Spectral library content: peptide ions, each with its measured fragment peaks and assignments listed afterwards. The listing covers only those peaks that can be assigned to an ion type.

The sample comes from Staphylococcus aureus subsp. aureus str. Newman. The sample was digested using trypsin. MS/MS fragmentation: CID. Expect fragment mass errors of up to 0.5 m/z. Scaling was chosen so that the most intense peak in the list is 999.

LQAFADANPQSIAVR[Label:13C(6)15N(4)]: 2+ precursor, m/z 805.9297
242.09 | 29 = b2
313.24 | 59 = b3
355.31 | 164 = y3
460.40 | 27 = b4
468.40 | 50 = y4
503.39 | 36 = a5
531.32 | 53 = b5
555.41 | 103 = y5
628.43 | 45 = b6-H2O
646.44 | 83 = b6
683.47 | 28 = y6
685.42 | 99 = y13(2+)
699.34 | 51 = b7-H2O
717.46 | 83 = b7
780.52 | 999 = y7
781.62 | 35 = y7 13C
813.40 | 46 = b8-H2O
814.50 | 92 = b8-NH3
831.42 | 146 = b8
894.56 | 490 = y8
895.50 | 39 = y8 13C
965.60 | 292 = y9
1039.61 | 24 = b10-NH3
1056.66 | 54 = b10
1080.63 | 430 = y10
1143.55 | 35 = b11
1151.80 | 364 = y11
1152.64 | 34 = y11 13C
1238.68 | 84 = b12-H2O
1256.59 | 178 = b12
1298.85 | 235 = y12
1310.76 | 33 = b13-NH3
1327.76 | 47 = b13
1369.80 | 247 = y13
1370.87 | 33 = y13 13C
1426.79 | 52 = b14
Probability: 0.99

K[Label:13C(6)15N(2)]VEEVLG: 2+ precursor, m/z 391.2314
189.09 | 131 = y2
353.71 | 999 = b6(2+)
365.32 | 90 = b3
366.43 | 29 = b3 13C
382.40 | 156 = precursor-H2O(2+)
417.44 | 46 = y4
494.35 | 74 = b4
593.38 | 854 = b5
594.33 | 44 = b5 13C
706.55 | 234 = b6
Probability: 0.98

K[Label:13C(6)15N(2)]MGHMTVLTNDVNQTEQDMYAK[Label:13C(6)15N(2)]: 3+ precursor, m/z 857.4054
389.25 | 189 = y3
618.75 | 513 = b11(2+) or y10(2+)
635.40 | 291 = y5
668.18 | 735 = y11(2+)
725.52 | 406 = y12(2+) or b13(2+)
763.61 | 455 = y6
764.65 | 143 = y6 13C
780.62 | 433 = b14-H2O(2+)
789.62 | 999 = b14(2+)
793.54 | 459 = b7
839.78 | 568 = b15(2+)
892.44 | 637 = y7
893.39 | 165 = y7 13C
895.59 | 253 = b16-H2O(2+)
904.60 | 197 = b16(2+)
906.63 | 160 = b8
993.55 | 846 = y8
994.53 | 344 = y8 13C
1007.69 | 146 = b9
1026.02 | 214 = b18(2+)
1091.87 | 727 = b19(2+)
1121.57 | 392 = y9
1122.61 | 176 = y9 13C
1173.33 | 618 = b20(2+)
1208.97 | 537 = b21(2+)
1217.79 | 135 = y21(2+)
1235.68 | 988 = y10
1236.63 | 454 = y10 13C
1335.81 | 232 = b12
1336.85 | 173 = b12 13C
1449.65 | 167 = y12
Probability: 0.99